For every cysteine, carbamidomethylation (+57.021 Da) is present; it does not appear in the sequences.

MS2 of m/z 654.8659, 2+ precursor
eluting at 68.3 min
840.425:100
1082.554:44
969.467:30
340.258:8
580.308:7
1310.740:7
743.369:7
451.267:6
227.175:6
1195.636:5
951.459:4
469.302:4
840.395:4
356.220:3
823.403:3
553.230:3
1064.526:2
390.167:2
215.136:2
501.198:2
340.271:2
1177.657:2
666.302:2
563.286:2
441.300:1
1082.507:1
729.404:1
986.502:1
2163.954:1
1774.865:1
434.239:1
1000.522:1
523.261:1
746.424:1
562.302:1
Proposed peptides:
- ILLEPYEYIR	99%
Theoretical neutral mass: 1307.7125 Da | Intensity explained: 88% | Bonds covered: 7 of 9 | Measured neutral mass: 1307.717 Da | Order not fixed by the main ion series: Y8-R10
Assignments:
  451.267 y3
  580.308 y4
  743.369 y5
  840.425 y6
  969.467 y7
  1082.554 y8
  1195.636 y9
  227.175 b2
  340.258 b3
  469.302 b4
  434.239 y3-NH3
  562.302 y4-H2O
  563.286 y4-NH3
  823.403 y6-NH3
  951.459 y7-H2O
  356.220 int. LLE
  390.167 int. EPY
  553.230 int. PYEY

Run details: Sample organism: Adineta vaga. Sample details: material: whole animal soluble protein extract. The protein sample was treated with trypsin for digestion. What were the spectra measured on? timsTOF Pro.